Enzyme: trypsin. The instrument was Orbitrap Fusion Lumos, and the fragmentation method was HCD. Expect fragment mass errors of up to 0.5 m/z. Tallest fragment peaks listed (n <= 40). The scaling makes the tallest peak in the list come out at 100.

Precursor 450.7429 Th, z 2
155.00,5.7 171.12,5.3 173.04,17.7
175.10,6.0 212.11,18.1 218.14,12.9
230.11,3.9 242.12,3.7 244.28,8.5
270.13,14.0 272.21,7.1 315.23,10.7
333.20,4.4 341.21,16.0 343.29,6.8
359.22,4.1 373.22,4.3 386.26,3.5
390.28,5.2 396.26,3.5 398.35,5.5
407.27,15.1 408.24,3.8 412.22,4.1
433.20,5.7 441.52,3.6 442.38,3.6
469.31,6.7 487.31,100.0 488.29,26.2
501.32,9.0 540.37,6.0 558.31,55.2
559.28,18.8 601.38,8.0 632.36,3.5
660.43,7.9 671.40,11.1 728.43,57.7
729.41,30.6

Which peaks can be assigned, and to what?
173.04 [b2], 212.11 [b3-H2O], 218.14 [y2], 230.11 [b3], 244.28 [y5(2+)], 315.23 [a4 or y3-H2O], 333.20 [y3], 343.29 [b4], 373.22 [y4-NH3], 386.26 [a5], 390.28 [y4], 396.26 [b5-H2O], 469.31 [y5-H2O], 487.31 [y5], 488.29 [y5+i], 558.31 [y6], 559.28 [y6+i], 671.40 [y7], 728.43 [y8], 729.41 [y8+i]

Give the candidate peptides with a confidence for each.
ATGLAPGDAK
Assignment confidence: very strong

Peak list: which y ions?
y2, y3, y4, y5, y6, y7 and y8.

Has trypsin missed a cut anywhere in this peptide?
There are none.

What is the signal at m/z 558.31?
The peak at m/z 558.31 comes from y6, that is, the last 6 residues (APGDAK), charge 1+.